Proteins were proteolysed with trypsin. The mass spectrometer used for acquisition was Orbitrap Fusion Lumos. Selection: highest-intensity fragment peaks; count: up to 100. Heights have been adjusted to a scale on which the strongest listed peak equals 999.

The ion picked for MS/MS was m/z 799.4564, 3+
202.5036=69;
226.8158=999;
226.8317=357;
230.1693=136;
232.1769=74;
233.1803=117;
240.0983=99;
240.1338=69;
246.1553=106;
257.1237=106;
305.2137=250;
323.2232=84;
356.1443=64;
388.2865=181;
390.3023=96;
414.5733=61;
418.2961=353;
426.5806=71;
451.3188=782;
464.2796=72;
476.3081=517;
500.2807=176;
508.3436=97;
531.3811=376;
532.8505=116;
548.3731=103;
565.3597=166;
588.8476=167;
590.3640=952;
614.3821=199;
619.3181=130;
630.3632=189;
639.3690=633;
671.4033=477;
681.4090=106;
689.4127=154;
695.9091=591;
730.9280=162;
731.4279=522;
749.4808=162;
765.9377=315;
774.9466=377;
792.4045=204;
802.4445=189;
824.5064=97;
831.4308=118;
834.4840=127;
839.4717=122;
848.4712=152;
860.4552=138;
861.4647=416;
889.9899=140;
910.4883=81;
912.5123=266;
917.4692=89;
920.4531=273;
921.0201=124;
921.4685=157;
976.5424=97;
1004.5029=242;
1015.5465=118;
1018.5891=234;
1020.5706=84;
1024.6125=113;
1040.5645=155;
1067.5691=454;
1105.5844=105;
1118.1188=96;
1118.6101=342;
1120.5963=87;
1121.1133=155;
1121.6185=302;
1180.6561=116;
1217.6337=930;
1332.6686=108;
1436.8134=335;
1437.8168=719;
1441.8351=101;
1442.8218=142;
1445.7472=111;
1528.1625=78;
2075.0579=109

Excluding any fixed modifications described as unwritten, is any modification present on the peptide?
Yes. Modification list: a TMTpro tag on the N-terminus, a TMTpro tag on K1 and deamidation on Q14.

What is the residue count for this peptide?
A total of 16 residues.

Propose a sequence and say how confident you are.
- [TMTpro]-K[TMTpro]VDIDPTVGLMPFQ[Deamidated]AR | 95%

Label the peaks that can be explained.
590.3640 [b(5)²⁺]; 1217.6337 [y(11)]; 476.3081 [b(3)²⁺]; 305.2137 [whole tag]; 689.4127 [b(7)²⁺]; 619.3181 [y(5)]; 532.8505 [b(4)²⁺]; 1445.7472 [y(13)]; 1332.6686 [y(12)]; 246.1553 [y(2)]

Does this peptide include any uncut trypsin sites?
1 left uncut: after K1.

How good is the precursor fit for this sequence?
By calculation the m/z is 799.4550, which means an error of +1.8 ppm.

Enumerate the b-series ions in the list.
b3, b4, b5 and b7.